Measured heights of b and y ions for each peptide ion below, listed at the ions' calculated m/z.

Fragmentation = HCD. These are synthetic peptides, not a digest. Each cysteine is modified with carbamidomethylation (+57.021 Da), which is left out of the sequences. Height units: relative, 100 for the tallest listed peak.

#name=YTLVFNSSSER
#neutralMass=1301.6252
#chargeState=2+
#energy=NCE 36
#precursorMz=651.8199
Mass;abundance;ion
175.119;19;y1
265.118;26;b2
304.162;2;y2
378.202;6;b3
391.194;4;y3
477.271;1;b4
478.226;8;y4
565.258;17;y5
679.301;34;y6
826.369;100;y7
925.437;46;y8
1038.521;31;y9
1139.569;7;y10

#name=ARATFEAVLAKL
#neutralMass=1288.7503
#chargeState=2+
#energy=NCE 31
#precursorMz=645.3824
Mass;abundance;ion
228.146;2;b2
260.197;52;y2
331.234;20;y3
374.193;15;b7²⁺
423.727;18;b8²⁺
444.318;9;y4
480.269;5;b9²⁺
515.788;2;b10²⁺
547.299;1;b5
579.835;2;b11²⁺
676.341;10;b6
747.378;38;b7
846.447;74;b8
959.531;70;b9
1030.568;100;b10
1062.619;2;y10

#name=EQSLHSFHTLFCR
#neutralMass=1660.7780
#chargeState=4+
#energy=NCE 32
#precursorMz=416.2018
Mass;abundance;ion
175.119;14;y1
241.613;2;y3²⁺
335.150;25;y2
402.194;7;y9³⁺
417.208;16;y6²⁺
439.889;2;y10³⁺
468.900;3;y11³⁺
482.218;100;y3
490.742;1;y7²⁺
534.249;13;b9²⁺
595.302;49;y4
602.788;14;y9²⁺
696.350;41;y5
833.409;6;y6
980.477;5;y7
1067.509;3;y8

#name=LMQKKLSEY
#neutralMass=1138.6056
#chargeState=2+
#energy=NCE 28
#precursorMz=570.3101
Mass;abundance;ion
182.081;23;y1
245.132;31;b2
373.190;15;b3
448.248;31;y7²⁺
479.773;31;b8²⁺
513.768;100;y8²⁺
629.380;8;b5
639.335;23;y5
742.464;15;b6
767.430;38;y6
829.496;8;b7
895.488;54;y7
1026.529;15;y8

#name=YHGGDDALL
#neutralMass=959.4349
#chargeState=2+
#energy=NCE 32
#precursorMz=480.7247
Mass;abundance;ion
132.102;53;y1
245.186;9;y2
301.130;24;b2
323.117;1;b6²⁺
358.151;4;b3
358.635;2;b7²⁺
415.172;2;b4
530.199;6;b5
645.226;25;b6
716.263;100;b7
829.348;20;b8

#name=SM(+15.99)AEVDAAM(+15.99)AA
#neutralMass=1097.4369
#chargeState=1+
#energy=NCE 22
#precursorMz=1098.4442
Mass;abundance;ion
235.075;2;b2
306.112;1;b3
308.127;5;y3
379.165;5;y4
435.154;8;b4
450.202;6;y5
534.223;15;b5
565.229;29;y6
649.250;22;b6
664.297;15;y7
720.287;44;b7
791.324;72;b8
793.340;5;y8
864.377;12;y9
938.359;76;b9
1009.396;100;b10

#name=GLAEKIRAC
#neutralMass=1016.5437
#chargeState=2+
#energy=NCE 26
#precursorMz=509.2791
Mass;abundance;ion
171.113;32;b2
179.048;4;y1
242.150;28;b3
371.193;13;b4
388.708;18;y6²⁺
406.187;17;y3
420.259;10;b8²⁺
424.226;100;y7²⁺
480.768;12;y8²⁺
519.271;56;y4
612.372;9;b6
647.366;50;y5
768.473;6;b7
776.408;45;y6
839.510;6;b8
847.445;51;y7

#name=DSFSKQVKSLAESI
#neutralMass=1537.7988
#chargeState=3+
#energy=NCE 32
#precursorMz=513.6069
Mass;abundance;ion
132.102;100;y1
203.066;17;b2
219.134;78;y2
350.135;7;b3
437.167;10;b4
460.745;2;b8²⁺
504.261;9;b9²⁺
560.803;7;b10²⁺
565.262;6;b5
596.322;6;b11²⁺
660.843;11;b12²⁺
668.877;1;y12²⁺
693.320;15;b6
704.359;14;b13²⁺
792.389;31;b7
920.484;3;b8
1007.516;3;b9
1120.600;2;b10

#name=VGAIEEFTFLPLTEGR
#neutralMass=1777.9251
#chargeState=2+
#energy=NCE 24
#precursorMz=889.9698
Mass;abundance;ion
157.097;2;b2
175.119;1;y1
228.134;17;b3
232.140;7;y2
341.218;10;b4
361.183;4;y3
462.231;6;y4
470.261;10;b5
575.315;2;y5
599.304;13;b6
655.343;2;y11²⁺
672.367;100;y6
746.372;13;b7
776.406;2;y13²⁺
785.452;43;y7
847.420;6;b8
932.520;38;y8
994.488;13;b9
1033.568;48;y9
1107.572;15;b10
1180.636;38;y10
1309.679;24;y11
1438.721;30;y12
1551.805;1;y13

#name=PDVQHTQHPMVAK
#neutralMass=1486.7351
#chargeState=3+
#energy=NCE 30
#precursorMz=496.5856
Mass;abundance;ion
147.113;67;y1
213.087;86;b2
218.150;25;y2
273.159;18;y5²⁺
317.218;17;y3
440.214;16;b4
472.223;51;b8²⁺
524.771;13;y9²⁺
545.312;100;y5
577.273;19;b5
586.269;38;b10²⁺
635.803;40;b11²⁺
638.335;70;y11²⁺
695.848;87;y12²⁺
943.438;19;b8